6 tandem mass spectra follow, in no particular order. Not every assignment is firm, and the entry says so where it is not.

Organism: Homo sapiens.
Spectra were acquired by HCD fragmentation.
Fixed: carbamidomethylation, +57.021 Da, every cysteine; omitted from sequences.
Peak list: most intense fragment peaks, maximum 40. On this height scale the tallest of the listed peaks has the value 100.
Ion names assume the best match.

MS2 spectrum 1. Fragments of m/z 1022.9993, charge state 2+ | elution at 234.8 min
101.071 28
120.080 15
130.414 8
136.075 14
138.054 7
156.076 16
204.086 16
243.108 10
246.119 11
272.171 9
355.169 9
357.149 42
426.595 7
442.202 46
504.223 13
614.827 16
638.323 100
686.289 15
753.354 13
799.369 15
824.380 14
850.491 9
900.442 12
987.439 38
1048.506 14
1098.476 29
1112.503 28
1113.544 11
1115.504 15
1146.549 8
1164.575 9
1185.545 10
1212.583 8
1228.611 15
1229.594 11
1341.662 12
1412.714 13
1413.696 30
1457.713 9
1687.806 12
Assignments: 156.076 y1+ +H, 355.169 y3+ +AQ, 442.202 y4+ +S, 638.323 y6+ +PV, 753.354 y7+ +D, 824.380 y8+ +A, 987.439 y9+ +Y, 1115.504 y10+ +Q, 1228.611 y11+ +L, 1341.662 y12+ +L, 1412.714 y13+ +A, 1687.806 y15+ +FQ, 357.149 b3+ +NNQ, 504.223 b4+ +F, 1098.476 y10-NH3+, 686.289 b6-NH3+, 799.369 b7-NH3+, 243.108 NQ internal, 101.071 immonium Q, 120.080 immonium F, 136.075 immonium Y
Best candidate: NNQFQALLQYADPVSAQH isolated at M+1 [0.90]
Theoretical neutral mass: 2042.9810 Da
Backbone bonds with an ion: 13 of 17

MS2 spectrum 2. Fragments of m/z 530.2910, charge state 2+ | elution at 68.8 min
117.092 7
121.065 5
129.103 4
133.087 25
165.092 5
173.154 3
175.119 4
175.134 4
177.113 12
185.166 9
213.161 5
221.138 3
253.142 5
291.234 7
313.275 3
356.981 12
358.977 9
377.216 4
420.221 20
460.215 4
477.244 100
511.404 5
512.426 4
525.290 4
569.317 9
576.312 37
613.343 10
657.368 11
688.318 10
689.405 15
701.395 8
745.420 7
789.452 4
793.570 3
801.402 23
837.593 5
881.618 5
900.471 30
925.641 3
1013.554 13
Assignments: 175.119 y1+ +R, 420.221 y4+ +GST, 477.244 y5+ +G, 576.312 y6+ +V, 460.215 y5-NH3+
Best candidate: (carb)-DIVLVGGSTR [0.45]; alternatively (carb)-DLVLVGGSTR [0.45]

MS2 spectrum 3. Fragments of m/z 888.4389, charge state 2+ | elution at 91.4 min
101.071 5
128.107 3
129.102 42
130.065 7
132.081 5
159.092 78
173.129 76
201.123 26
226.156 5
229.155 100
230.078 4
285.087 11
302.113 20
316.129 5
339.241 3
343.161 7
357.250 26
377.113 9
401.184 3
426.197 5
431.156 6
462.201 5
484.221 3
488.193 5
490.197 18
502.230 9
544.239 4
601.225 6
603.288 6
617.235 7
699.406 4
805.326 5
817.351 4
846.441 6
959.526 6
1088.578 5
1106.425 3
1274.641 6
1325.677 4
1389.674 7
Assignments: 229.155 y2+ +PI, 357.250 y3+ +K, 699.406 y6+ +NDI, 846.441 y7+ +M(ox), 959.526 y8+ +L, 1274.641 y10+ +WE, 1389.674 y11+ +D, 201.123 b2+ +TV, 502.230 b4+ +WD, 817.351 b6+ +WE, 339.241 y3-H2O+, 1325.677 y11-CH4SO+, 484.221 b4-H2O+, 173.129 a2+, 226.156 KP internal, 230.078 ND internal, 302.113 WD internal, 316.129 WE internal, 343.161 NDI internal, 377.113 M(ox)ND internal, 401.184 VWD internal, 431.156 DWE internal, 488.193 WDW internal, 490.197 LM(ox)ND internal, 544.239 DWEL internal, 617.235 WDWE internal, 159.092 immonium W
Best candidate: TVWDWELM(ox)NDIKPI [0.99]
Theoretical neutral mass: 1774.8600 Da
Backbone bonds with an ion: 8 of 13

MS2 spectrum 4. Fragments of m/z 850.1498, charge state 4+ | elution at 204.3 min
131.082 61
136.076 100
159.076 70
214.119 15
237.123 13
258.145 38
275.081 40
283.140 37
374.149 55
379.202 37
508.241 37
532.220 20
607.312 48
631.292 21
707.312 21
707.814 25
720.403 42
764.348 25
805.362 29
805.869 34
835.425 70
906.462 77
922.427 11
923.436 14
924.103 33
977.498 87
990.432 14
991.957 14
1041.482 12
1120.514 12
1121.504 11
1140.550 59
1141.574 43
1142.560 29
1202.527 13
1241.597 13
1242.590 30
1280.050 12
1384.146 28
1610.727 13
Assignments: 379.202 y3+ +TMK, 508.241 y4+ +E, 607.312 y5+ +V, 720.403 y6+ +L, 835.425 y7+ +D, 906.462 y8+ +A, 977.498 y9+ +A, 1140.550 y10+ +Y, 1241.597 y11+ +T, 1384.146 y25++, 159.076 b2+ +SA, 258.145 b3+ +V, 532.220 b5+ +NC, 631.292 b6+ +V, 1120.514 b21-H2O++, 1202.527 b22-NH3++, 131.082 a2+, 214.119 VN internal, 275.081 NC internal, 374.149 VNC internal, 136.076 immonium Y
Best candidate: SAVNCVPLEDFGGHHPDPNLTYAADLVETMK [0.90]
Theoretical neutral mass: 3396.5755 Da
Backbone bonds with an ion: 13 of 30

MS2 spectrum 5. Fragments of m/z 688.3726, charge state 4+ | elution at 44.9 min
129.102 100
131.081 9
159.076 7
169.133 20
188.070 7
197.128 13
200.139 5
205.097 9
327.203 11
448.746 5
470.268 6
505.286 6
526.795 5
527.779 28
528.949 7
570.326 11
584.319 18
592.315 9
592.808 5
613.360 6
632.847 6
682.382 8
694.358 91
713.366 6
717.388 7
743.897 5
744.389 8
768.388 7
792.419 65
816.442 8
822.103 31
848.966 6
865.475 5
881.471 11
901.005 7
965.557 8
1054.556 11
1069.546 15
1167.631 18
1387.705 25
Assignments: 205.097 y1+ +W, 1387.705 y12+, 694.358 y12++, 743.897 y13++ +V, 792.419 y14++ +P, 848.966 y15++ +L, 1069.546 y20++, 713.366 y20+++, 822.103 y23+++ +PTK, 159.076 b2+ +SA, 613.360 b6+, 470.268 b10++, 1054.556 b11+ +D, 527.779 b11++, 1167.631 b12+ +L, 584.319 b12++, 632.847 b13++ +P, 682.382 b14++ +V, 131.081 a2+, 169.133 PV-CO internal, 197.128 PV internal, 200.139 AK internal, 327.203 KPT internal
Best candidate: SAKPTKPAASDLPVPAEGVRNIKSMW [0.90]
Theoretical neutral mass: 2749.4585 Da
Backbone bonds with an ion: 9 of 25

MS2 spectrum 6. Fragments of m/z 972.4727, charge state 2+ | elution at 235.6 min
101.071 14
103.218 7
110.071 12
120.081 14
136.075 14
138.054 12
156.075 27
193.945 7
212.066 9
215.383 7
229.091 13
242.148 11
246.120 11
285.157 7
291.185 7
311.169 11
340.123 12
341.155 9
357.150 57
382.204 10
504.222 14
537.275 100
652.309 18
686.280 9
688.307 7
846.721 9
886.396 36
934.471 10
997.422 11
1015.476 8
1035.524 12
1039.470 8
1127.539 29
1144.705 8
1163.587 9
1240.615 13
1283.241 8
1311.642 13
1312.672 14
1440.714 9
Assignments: 156.075 y1+ +H, 341.155 y3+ +NA, 537.275 y5+ +PV, 652.309 y6+ +D, 886.396 y8+ +YA, 1127.539 y10+ +LQ, 1240.615 y11+ +L, 1311.642 y12+ +A, 229.091 b2+ +NN, 357.150 b3+ +Q, 504.222 b4+ +F, 997.422 y9-NH3+, 212.066 b2-NH3+, 340.123 b3-NH3+, 686.280 b6-NH3+, 242.148 LQ internal, 311.169 PVN internal, 382.204 PVNA internal, 101.071 immonium Q, 110.071 immonium H, 120.081 immonium F, 136.075 immonium Y
Best candidate: NNQFQALLQYADPVNAH isolated at M+1 [0.85]
Theoretical neutral mass: 1941.9333 Da
Backbone bonds with an ion: 11 of 16